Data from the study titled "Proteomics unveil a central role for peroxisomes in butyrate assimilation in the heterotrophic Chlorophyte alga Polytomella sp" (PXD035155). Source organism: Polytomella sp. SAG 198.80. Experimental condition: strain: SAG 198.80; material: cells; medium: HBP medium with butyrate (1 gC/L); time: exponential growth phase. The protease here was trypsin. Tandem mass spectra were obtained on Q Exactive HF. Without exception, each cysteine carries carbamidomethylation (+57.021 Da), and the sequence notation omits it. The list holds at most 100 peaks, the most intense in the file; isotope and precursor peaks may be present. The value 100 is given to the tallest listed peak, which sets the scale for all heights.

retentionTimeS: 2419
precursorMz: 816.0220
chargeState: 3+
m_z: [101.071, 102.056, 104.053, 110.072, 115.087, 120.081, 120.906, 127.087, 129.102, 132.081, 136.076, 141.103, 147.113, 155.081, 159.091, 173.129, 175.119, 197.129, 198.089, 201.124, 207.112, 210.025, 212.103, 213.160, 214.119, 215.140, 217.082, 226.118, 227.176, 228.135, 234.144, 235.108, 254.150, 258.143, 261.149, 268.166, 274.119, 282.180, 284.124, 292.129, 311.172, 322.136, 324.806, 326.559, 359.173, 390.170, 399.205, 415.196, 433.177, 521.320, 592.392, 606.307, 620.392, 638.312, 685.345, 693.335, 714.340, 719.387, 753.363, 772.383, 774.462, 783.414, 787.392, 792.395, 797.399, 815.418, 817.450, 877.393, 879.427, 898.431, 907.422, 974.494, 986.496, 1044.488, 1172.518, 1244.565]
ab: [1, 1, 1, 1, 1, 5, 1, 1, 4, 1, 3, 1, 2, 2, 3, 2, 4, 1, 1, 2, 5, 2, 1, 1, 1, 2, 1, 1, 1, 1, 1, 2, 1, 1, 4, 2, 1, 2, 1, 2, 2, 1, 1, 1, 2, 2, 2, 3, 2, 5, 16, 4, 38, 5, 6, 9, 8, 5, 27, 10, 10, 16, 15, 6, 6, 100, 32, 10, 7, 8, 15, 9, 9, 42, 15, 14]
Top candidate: SFGWSQSESFMQHDVQEFNR
Posterior probability: 90%
PTMs: none
Cleavages seen: 8 of 19
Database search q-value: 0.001
Protein match: Ubiquitin carboxyl-terminal hydrolase (PPAR00522_LOCUS16392, A0A7S0YLX2)
Location: 320-339
Observed mass: 2445.044 Da
Residues the ladder does not order: S1-F2, W4-Q6, S7-Q12, Q16-N19
Ions assigned: 1044.488 -> y8, 907.422 -> y7, 877.393 -> y14++, 693.335 -> y5, 792.395 -> y6, 120.081 -> immonium F, 207.112 -> a2, 175.119 -> y1, 159.091 -> immonium W, 292.129 -> b3, 235.108 -> b2, 110.072 -> immonium H, 274.119 -> b3-H2O, 104.053 -> immonium M, 101.071 -> immonium Q, 102.056 -> immonium E